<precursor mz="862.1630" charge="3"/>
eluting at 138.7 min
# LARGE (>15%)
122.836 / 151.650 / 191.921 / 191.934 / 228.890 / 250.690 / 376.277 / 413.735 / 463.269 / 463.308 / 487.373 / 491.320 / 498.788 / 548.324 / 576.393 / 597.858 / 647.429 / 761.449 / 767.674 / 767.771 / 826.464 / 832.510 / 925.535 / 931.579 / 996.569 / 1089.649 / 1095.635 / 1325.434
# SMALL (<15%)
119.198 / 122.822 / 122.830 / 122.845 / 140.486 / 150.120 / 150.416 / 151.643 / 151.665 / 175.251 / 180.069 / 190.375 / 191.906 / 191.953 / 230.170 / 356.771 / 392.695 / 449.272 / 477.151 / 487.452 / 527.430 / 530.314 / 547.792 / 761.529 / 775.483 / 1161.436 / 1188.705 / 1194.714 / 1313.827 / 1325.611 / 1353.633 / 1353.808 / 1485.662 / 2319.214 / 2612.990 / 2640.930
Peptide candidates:
1. [TMT6plex]-TQAPAQVAVVSDVSAVGQALSK[TMT6plex], probability 0.99
Modified residues: a TMT 6/10/11-plex tag on the N-terminus and a TMT 6/10/11-plex tag on K22 | Monoisotopic mass: 2583.4638 Da | Cleavages seen: 14 of 21 | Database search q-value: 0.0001
Peak labels: {"230.170": "cleaved tag", "376.277": "y1", "463.308": "y2", "530.314": "b3", "576.393": "y3", "647.429": "y4", "775.483": "y5", "826.464": "b6", "832.510": "y6", "925.535": "b7", "931.579": "y7", "996.569": "b8", "1089.649": "y9", "1095.635": "b9", "1194.714": "b10"}

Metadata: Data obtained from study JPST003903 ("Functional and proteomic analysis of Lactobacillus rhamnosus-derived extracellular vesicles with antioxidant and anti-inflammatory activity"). The material is from Lacticaseibacillus rhamnosus. The study compares the proteomes of naturally secreted extracellular vesicles (EVs) and artificially generated cell-derived vesicles (CDVs) from a water kefir isolate of Lactobacillus rhamnosus. The vesicle types were also compared in antioxidant and anti-inflammatory cell assays. Six samples were TMT 6-plex labelled and pooled into one LC-MS/MS run. Experimental condition: strain: BS-Pro-8 (KCTC 15876BP); material: bacterial vesicles (extracellular vesicles and cell-derived vesicles, pooled); method: TMT 6-plex, nano-LC C18, Orbitrap Exploris 480; tmt channels: extracellular vesicles and cell-derived vesicles. Digestion: trypsin. Fragmentation used: HCD.